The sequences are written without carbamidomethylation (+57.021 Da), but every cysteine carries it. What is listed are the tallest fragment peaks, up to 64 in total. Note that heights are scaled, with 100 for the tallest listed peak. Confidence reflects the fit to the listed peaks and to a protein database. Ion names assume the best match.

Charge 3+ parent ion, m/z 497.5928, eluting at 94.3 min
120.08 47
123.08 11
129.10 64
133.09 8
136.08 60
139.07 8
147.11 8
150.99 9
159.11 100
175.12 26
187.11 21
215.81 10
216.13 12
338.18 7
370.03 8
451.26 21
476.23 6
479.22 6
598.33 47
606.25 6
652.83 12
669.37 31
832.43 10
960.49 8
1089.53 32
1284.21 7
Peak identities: 175.12 is y1, 338.18 is y2, 451.26 is y3, 598.33 is y4, 669.37 is y5, 832.43 is y6, 960.49 is y7, 1089.53 is y8, 652.83 is y10++, 187.11 is b2, 159.11 is a2, 216.13 is internal SK, 120.08 is imm F, 136.08 is imm Y
Best hit: SVSKEQYAFLYR
Probability: 99%
Modifications: none
Monoisotopic mass: 1489.7565 Da
Error: +0.0 ppm
Intensity explained: 74%
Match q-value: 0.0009
Protein match: Deoxyribonuclease gamma (DNASE1L3, A0A2B4STH0)
Taxon: Stylophora pistillata
Precursor neutral mass: 1489.757 Da

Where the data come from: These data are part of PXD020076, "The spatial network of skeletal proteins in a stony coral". The sample originates from Stylophora pistillata. The sample: material: skeleton (cleaned skeletal powder); treatment: BS3 cross-linking; extract: EDTA-soluble skeletal organic matrix. The protease used was trypsin. Note that the instrument was Q Exactive HF.